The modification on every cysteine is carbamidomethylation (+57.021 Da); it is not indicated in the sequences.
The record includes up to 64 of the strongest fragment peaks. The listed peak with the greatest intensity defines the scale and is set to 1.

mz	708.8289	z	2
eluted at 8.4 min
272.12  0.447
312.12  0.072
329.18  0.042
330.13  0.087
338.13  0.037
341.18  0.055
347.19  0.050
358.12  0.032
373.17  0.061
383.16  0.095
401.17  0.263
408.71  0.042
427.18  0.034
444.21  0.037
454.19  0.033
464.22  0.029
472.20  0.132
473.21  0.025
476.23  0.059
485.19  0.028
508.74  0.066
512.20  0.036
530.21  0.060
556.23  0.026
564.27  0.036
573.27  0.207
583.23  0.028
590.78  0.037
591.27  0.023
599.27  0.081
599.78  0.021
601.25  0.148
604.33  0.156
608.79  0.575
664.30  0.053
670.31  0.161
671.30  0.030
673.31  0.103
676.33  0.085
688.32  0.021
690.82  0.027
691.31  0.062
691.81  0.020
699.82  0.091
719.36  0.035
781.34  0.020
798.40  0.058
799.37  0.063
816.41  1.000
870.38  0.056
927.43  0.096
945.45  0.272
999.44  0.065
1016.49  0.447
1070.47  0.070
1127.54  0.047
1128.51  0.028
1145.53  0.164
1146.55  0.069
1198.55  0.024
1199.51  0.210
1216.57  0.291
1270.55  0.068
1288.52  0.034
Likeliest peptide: AEAEAEPDKEEAK (prob. 99%)
Modifications: none; Formula: C58H93N15O26; Error: +1.1 ppm; Matched intensity: 87%; Backbone bonds with an ion: 12 of 12; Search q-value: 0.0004; Observed mass: 1415.643 Da; Peptide ends: one end was not made by the enzyme; Residues whose order the peaks leave open: none
Ions assigned:
272.12  0.447 b_3
312.12  0.072 int EAE-18
329.18  0.042 y_3-18
330.13  0.087 int EAE
338.13  0.037 n/a
341.18  0.055 int PDK
347.19  0.050 y_3
358.12  0.032 n/a
373.17  0.061 a_4
383.16  0.095 b_4-18
401.17  0.263 b_4
408.71  0.042 y_7(2+)
427.18  0.034 int EAEP
444.21  0.037 a_5
454.19  0.033 b_5-18
464.22  0.029 y_8-18(2+)
472.20  0.132 b_5
473.21  0.025 n/a
476.23  0.059 y_4
485.19  0.028 n/a
508.74  0.066 y_9(2+)
512.20  0.036 n/a
530.21  0.060 n/a
556.23  0.026 n/a
564.27  0.036 y_10-18(2+)
573.27  0.207 y_10(2+)
583.23  0.028 b_6-18
590.78  0.037 n/a
591.27  0.023 n/a
599.27  0.081 int PDKEE
599.78  0.021 y_11-18(2+)
601.25  0.148 b_6
604.33  0.156 y_5
608.79  0.575 y_11(2+)
664.30  0.053 y_12-18(2+)
670.31  0.161 int PDKEEA
671.30  0.030 n/a
673.31  0.103 y_12(2+)
676.33  0.085 n/a
688.32  0.021 n/a
690.82  0.027 n/a
691.31  0.062 n/a
691.81  0.020 n/a
699.82  0.091 prec-18(2+)
719.36  0.035 y_6
781.34  0.020 n/a
798.40  0.058 y_7-18
799.37  0.063 n/a
816.41  1.000 y_7
870.38  0.056 n/a
927.43  0.096 y_8-18
945.45  0.272 y_8
999.44  0.065 n/a
1016.49  0.447 y_9
1070.47  0.070 b_10
1127.54  0.047 n/a
1128.51  0.028 y_10-17
1145.53  0.164 y_10
1146.55  0.069 n/a
1198.55  0.024 y_11-18
1199.51  0.210 b_11
1216.57  0.291 y_11
1270.55  0.068 b_12
1288.52  0.034 n/a

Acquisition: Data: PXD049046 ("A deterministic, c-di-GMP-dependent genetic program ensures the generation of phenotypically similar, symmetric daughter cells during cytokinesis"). Material from Myxococcus xanthus was analysed. Conditions of this sample: material: cells; treatment: biotin 100 µM and cephalexin 35 µg/ml; time: 4 h; medium: 1% CTT liquid medium; extract: streptavidin enrichment of biotinylated proteins, on-bead tryptic digest. Cleavage enzyme: trypsin. Measured on Orbitrap Exploris 480 (HCD).